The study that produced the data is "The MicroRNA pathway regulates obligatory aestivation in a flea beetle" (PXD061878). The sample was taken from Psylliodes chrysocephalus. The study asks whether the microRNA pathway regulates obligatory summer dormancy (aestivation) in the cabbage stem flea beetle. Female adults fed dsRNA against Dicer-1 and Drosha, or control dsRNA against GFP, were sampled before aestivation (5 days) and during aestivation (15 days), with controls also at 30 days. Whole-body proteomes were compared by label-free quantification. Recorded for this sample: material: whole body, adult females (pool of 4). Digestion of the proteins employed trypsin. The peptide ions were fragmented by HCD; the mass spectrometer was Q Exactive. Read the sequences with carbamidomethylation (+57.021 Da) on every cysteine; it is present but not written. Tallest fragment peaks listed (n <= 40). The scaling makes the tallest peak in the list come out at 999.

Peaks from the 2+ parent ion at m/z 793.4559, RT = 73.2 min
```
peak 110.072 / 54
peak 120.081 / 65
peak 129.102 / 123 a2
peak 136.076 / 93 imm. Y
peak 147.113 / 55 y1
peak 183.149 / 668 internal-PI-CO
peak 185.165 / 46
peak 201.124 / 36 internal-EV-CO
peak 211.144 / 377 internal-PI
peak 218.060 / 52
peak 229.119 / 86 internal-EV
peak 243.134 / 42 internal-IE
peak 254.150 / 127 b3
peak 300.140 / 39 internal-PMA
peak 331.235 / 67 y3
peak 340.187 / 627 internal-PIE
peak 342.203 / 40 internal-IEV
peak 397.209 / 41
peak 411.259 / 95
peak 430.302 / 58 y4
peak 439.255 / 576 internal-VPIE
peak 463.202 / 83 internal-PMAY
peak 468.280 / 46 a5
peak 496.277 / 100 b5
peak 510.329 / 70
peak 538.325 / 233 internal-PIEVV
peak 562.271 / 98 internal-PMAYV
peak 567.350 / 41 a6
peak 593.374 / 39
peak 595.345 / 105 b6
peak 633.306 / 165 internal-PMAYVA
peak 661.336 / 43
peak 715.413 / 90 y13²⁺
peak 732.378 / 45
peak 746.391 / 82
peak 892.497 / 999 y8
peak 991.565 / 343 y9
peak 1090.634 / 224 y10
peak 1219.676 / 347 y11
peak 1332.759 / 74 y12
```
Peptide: GVPIEVVPMAYVAIK 99%
PTMs: none
Formula: C75H124N16O19S
Precursor mass error: +1.5 ppm
Intensity explained: 90%
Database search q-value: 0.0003
Source protein: ribose-5-phosphate isomerase (PSYICH_LOCUS6646, A0A9P0CUW0)
Taxon: Psylliodes chrysocephalus
Measured neutral mass: 1584.897 Da